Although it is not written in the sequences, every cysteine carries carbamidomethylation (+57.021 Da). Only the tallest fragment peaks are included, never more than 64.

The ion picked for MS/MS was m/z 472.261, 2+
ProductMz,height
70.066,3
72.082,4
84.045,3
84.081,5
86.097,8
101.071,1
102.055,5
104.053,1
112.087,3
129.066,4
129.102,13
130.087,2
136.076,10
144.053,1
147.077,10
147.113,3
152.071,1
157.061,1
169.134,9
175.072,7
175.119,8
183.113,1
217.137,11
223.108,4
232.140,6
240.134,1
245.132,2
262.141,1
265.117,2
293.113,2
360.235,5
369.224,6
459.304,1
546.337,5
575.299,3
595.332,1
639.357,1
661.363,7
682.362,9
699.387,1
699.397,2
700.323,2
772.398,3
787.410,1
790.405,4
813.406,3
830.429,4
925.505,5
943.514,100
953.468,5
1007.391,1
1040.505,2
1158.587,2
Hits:
1. LMSSRPPR (good, 95%)
Molecular formula: C39H70N14O11S; Calculated monoisotopic mass: 942.5069 Da; Matched intensity: 54%; Bonds covered: 4 of 7; Protein's organism: Saccharomyces cerevisiae; Neutral mass: 942.507 Da
Assigned peaks:
p	943.514
a2	217.137
y6-NH3	682.362
Imm-L/I	86.097
y1	175.119
y3	369.224
y7	830.429
b5	575.299
Imm-P	70.066
y7-NH3	813.406
Imm-R-NH3	112.087
b2	245.132
y6	699.387
y5-NH3	595.332
Imm-M	104.053

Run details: The study covers Chlamydomonas reinhardtii and Saccharomyces cerevisiae. The study asks how the ER membrane protein Ema19 affects the fate of mitochondrial precursor proteins that fail to be imported in yeast. Sample details: material: cell lysate; medium: full medium with 2% glucose; extract: GFP-Trap co-immunoprecipitation, on-bead tryptic digest. Peptides were generated by digestion with trypsin. Note that the instrument was Q Exactive HF. The software merged each recognised isotope cluster into one peak at charge 1.